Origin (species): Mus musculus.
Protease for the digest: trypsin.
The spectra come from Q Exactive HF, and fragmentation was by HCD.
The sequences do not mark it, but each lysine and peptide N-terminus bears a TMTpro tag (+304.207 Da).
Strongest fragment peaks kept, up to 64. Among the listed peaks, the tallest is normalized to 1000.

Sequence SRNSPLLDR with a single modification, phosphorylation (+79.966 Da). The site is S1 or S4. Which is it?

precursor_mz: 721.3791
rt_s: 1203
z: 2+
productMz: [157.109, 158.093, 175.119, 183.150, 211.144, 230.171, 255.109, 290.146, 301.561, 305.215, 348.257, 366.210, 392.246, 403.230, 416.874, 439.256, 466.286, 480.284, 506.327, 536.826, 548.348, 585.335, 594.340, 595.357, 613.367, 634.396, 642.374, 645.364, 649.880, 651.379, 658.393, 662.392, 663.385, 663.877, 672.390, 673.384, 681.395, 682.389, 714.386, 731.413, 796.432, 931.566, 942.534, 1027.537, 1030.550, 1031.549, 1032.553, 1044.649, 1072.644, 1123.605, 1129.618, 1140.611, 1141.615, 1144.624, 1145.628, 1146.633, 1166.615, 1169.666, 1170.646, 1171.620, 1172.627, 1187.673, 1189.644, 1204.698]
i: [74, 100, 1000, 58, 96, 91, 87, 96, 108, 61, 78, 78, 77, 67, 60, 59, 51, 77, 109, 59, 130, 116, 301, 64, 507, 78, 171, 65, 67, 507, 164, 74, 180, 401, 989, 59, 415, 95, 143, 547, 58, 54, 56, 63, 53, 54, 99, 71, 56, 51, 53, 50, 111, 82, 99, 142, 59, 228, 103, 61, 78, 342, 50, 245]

b1 at 392.246, b2 at 548.348 and b3 at 662.392 can be matched with the modification on S4, but not with it on S1. S4 carries the modification: SRNS(ph)PLLDR.

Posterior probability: 99%
Annotated peaks:
ion	m/z
y1-H2O	157.109
y1-NH3	158.093
y1	175.119
PL-CO internal	183.150
PL internal	211.144
y2	290.146
intact tag	305.215
b4-H3PO4++	366.210
b1	392.246
y3	403.230
PLLD internal	439.256
b2	548.348
b8-H3PO4++	585.335
y5-H2O	595.357
y5	613.367
a3	634.396
b3-NH3	645.364
b3	662.392
prec-H3PO4++	672.390
y6-H3PO4	682.389
b4-H3PO4	731.413
y7-H3PO4	796.432
b8-H3PO4	1169.666